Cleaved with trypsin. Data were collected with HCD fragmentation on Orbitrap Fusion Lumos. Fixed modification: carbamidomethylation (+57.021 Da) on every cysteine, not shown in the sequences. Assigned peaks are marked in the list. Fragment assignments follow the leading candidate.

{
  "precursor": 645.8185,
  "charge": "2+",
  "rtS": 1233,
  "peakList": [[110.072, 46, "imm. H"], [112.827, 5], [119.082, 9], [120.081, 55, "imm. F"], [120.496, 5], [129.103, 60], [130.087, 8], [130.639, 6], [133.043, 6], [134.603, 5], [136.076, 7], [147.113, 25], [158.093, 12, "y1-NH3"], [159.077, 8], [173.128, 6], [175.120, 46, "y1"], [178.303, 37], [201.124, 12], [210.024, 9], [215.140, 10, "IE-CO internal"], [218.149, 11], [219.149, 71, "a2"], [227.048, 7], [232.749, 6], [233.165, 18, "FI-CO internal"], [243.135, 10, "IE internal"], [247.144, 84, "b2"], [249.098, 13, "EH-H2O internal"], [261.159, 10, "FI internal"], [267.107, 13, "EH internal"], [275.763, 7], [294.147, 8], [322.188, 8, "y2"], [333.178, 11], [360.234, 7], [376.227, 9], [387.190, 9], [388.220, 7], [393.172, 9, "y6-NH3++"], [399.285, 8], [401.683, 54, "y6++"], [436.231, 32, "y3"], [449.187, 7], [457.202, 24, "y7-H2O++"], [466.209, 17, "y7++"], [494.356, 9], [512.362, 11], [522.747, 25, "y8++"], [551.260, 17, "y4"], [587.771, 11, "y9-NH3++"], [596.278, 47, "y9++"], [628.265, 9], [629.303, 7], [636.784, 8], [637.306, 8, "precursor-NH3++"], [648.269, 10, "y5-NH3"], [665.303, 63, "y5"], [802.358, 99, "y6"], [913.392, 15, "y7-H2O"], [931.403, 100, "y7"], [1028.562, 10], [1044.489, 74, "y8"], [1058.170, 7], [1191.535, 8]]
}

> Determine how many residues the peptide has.
10 amino acid residues.

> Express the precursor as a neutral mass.
By the relation M = (m/z − 1.00728) × 2, M is 1289.622 Da.

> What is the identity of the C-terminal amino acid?
That is arginine (R).

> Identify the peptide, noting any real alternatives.
VFIEHNDNFR
Conf.: almost certain

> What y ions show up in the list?
y1, y2, y3, y4, y5, y6, y7, y8 and y9.

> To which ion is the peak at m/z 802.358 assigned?
The ion y6 accounts for m/z 802.358: the last 6 residues (HNDNFR), charge 1+.

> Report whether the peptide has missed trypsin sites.
Missed sites: 0.